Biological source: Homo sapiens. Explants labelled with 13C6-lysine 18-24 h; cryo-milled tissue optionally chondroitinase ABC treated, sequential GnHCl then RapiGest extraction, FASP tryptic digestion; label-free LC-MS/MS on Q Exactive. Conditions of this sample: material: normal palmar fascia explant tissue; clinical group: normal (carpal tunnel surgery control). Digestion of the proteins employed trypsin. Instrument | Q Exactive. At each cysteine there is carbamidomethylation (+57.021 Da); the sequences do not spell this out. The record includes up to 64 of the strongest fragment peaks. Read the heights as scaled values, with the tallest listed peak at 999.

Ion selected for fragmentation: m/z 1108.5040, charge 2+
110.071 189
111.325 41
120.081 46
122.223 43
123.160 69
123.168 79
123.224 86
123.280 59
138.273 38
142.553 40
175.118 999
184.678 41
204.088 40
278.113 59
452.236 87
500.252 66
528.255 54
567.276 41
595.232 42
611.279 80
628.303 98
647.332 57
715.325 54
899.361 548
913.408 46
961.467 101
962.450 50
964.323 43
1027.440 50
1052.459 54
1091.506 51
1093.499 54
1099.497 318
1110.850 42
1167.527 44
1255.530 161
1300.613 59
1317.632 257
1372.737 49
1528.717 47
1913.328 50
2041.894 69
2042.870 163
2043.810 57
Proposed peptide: YGGLHFSDQVEVFSPPGSDR + a sodium ion in place of a proton (+21.982 Da) (site open)
Match probability: 0.40
Other contenders: anything else (prob. 0.60)
Identified fragments:
110.07	immonium H
120.08	immonium F
175.12	y1+
278.11	b3+
528.26	b5+
611.28	y6-NH3+
628.30	y6+
715.33	y7+
899.36	b8+
913.41	y16++
961.47	y9+
1099.50	precursor-H2O++
1255.53	b11+
1300.61	y12-NH3+
1317.63	y12+
2041.89	b19+